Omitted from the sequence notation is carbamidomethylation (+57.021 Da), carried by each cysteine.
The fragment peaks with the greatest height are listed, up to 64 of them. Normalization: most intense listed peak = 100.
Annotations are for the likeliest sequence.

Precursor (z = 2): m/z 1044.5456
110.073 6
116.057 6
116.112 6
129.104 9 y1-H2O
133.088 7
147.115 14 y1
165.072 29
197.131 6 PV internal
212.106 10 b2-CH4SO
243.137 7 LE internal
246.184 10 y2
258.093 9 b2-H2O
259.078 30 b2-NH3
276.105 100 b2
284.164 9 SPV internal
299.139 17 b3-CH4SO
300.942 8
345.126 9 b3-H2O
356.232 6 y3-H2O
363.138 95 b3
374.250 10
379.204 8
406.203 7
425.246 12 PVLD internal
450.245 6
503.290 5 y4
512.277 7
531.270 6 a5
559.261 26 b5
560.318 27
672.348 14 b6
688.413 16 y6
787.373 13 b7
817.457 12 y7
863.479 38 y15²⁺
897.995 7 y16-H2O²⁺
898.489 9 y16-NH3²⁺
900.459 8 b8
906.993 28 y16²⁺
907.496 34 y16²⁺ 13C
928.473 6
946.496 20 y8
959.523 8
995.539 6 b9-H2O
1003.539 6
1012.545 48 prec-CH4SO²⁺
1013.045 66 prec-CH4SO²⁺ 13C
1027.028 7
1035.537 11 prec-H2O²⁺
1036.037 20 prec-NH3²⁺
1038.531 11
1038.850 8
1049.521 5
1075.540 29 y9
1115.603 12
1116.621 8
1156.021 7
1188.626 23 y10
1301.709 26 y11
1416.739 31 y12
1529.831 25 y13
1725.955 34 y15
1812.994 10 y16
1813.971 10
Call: M(ox)QSPVLDLLEEEKGEQVK, probability 99%
Formula: C89H150N22O33S; Monoisotopic mass: 2087.0456 Da; Mass error: +14.8 ppm; Explained intensity: 81%; Bond coverage: 13 of 17; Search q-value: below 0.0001; Taxon: Carnobacterium divergens; Precursor neutral mass: 2087.077 Da; Residues the ladder does not order: M1-Q2, P4-V5, K13-G14, E15-Q16

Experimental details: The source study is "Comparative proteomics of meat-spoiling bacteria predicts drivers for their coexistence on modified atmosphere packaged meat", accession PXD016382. Digestion of the proteins employed trypsin. Setup: Q Exactive HF-X, HCD.